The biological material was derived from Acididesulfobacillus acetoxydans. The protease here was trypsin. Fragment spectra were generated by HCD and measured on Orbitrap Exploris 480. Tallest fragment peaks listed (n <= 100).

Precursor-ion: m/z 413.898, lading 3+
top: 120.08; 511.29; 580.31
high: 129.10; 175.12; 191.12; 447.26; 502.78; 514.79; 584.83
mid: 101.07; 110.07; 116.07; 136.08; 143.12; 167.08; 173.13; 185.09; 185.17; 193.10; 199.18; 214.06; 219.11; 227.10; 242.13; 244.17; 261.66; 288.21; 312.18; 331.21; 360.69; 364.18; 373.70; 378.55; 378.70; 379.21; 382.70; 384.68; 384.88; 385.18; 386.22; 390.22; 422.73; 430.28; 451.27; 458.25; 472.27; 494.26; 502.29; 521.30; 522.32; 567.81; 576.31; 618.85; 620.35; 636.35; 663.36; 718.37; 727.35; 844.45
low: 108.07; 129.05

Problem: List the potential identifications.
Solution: {"AFQTRNPLHR": "99%"}

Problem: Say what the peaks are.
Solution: 101.07 [imm Q] | 110.07 [imm H] | 120.08 [imm F] | 175.12 [y1] | 191.12 [a2] | 219.11 [b2] | 261.66 [y4++] | 312.18 [y2] | 386.22 [int QTR] | 390.22 [y9+++] | 447.26 [y7++] | 502.29 [y8-H2O++] | 502.78 [y8-NH3++] | 511.29 [y8++] | 522.32 [y4] | 576.31 [y9-NH3++] | 584.83 [y9++] | 636.35 [y5] | 718.37 [b6]